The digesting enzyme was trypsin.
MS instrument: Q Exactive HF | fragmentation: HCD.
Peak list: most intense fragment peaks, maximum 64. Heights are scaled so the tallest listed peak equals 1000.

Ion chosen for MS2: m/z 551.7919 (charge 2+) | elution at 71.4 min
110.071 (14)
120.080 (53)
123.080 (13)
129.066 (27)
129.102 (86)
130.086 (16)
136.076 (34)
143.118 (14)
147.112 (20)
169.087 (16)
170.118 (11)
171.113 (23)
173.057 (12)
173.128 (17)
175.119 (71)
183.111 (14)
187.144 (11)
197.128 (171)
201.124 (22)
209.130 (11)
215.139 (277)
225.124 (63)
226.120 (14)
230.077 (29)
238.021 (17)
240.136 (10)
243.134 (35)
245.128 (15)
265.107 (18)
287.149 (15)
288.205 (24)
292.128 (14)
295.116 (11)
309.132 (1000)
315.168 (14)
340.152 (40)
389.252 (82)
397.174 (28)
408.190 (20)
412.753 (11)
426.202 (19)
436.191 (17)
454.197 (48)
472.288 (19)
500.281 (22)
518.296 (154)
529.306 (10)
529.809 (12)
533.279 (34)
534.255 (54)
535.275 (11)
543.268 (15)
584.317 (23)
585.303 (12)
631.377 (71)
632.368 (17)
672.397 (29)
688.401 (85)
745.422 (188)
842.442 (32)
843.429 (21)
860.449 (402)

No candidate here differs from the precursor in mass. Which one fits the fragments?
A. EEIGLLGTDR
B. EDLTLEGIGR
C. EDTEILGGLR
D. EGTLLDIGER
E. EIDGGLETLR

Answer: E
Ion types: b and y; matched: 1 for A, 2 for B, 2 for C, 1 for D and 9 for E.

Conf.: high, 99%
Peak assignments: 143.118 -> int GL-CO, 171.113 -> int GL, 173.057 -> int DG, 175.119 -> y(1)+, 215.139 -> a(2)+, 225.124 -> b(2)-H2O+, 230.077 -> int DGG, 243.134 -> b(2)+, 288.205 -> y(2)+, 340.152 -> b(3)-H2O+, 389.252 -> y(3)+, 397.174 -> b(4)-H2O+, 454.197 -> b(5)-H2O+, 500.281 -> y(4)-H2O+, 518.296 -> y(4)+, 631.377 -> y(5)+, 688.401 -> y(6)+, 745.422 -> y(7)+, 842.442 -> y(8)-H2O+, 843.429 -> y(8)-NH3+, 860.449 -> y(8)+